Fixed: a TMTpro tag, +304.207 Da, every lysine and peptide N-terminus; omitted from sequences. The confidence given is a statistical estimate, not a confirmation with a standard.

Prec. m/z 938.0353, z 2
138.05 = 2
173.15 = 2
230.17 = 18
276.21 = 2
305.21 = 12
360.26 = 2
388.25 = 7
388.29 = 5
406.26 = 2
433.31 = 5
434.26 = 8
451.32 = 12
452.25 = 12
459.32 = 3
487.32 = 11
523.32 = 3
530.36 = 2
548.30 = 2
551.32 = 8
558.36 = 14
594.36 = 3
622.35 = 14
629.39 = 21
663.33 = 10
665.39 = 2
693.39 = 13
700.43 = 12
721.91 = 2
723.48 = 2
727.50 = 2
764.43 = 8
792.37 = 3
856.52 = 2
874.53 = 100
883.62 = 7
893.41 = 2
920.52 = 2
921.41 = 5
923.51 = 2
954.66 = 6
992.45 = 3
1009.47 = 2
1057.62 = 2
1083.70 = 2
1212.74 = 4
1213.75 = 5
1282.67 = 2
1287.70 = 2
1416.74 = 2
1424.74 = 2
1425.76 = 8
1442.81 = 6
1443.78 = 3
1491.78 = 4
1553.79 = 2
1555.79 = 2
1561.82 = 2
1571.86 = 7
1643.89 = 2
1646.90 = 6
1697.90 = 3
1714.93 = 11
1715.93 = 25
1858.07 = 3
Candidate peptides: {"ENDEEAKK": "90%"}
Molecular formula: C62[13C]21H138N14[15N]6O27; Calculated mass: 1874.0567 Da; Error: -0.3 ppm; Intensity explained: 20%; Cleavages seen: 7 of 7; Protein match: Protein O-glucosyltransferase 3 (Poglut3, G5E897); Residues: 428-435; Organism: Mus musculus; Neutral mass: 1874.056 Da; Order not fixed by the main ion series: none
What each peak is:
138.05 = 2 n/a
173.15 = 2 n/a
230.17 = 18 n/a
276.21 = 2 n/a
305.21 = 12 tag ion
360.26 = 2 n/a
388.25 = 7 n/a
388.29 = 5 n/a
406.26 = 2 a1+
433.31 = 5 y1-H2O+
434.26 = 8 b1+
451.32 = 12 y1+
452.25 = 12 n/a
459.32 = 3 n/a
487.32 = 11 n/a
523.32 = 3 n/a
530.36 = 2 n/a
548.30 = 2 b2+
551.32 = 8 n/a
558.36 = 14 n/a
594.36 = 3 n/a
622.35 = 14 n/a
629.39 = 21 n/a
663.33 = 10 b3+
665.39 = 2 n/a
693.39 = 13 n/a
700.43 = 12 n/a
721.91 = 2 n/a
723.48 = 2 n/a
727.50 = 2 n/a
764.43 = 8 n/a
792.37 = 3 b4+
856.52 = 2 n/a
874.53 = 100 n/a
883.62 = 7 y2+
893.41 = 2 a5+
920.52 = 2 n/a
921.41 = 5 b5+
923.51 = 2 n/a
954.66 = 6 y3+
992.45 = 3 b6+
1009.47 = 2 n/a
1057.62 = 2 n/a
1083.70 = 2 y4+
1212.74 = 4 y5+
1213.75 = 5 y5+ 13C
1282.67 = 2 n/a
1287.70 = 2 n/a
1416.74 = 2 n/a
1424.74 = 2 b7+
1425.76 = 8 n/a
1442.81 = 6 n/a
1443.78 = 3 n/a
1491.78 = 4 n/a
1553.79 = 2 n/a
1555.79 = 2 n/a
1561.82 = 2 n/a
1571.86 = 7 n/a
1643.89 = 2 n/a
1646.90 = 6 n/a
1697.90 = 3 n/a
1714.93 = 11 n/a
1715.93 = 25 n/a
1858.07 = 3 n/a

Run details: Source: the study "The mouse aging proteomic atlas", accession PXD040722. Source organism: Mus musculus. Sample details: strain: C57BL/6J; genotype: wild type; mixed in run: ages 6, 15, 24 and 30 months. enzyme=trypsin. The instrument was Orbitrap Fusion Lumos.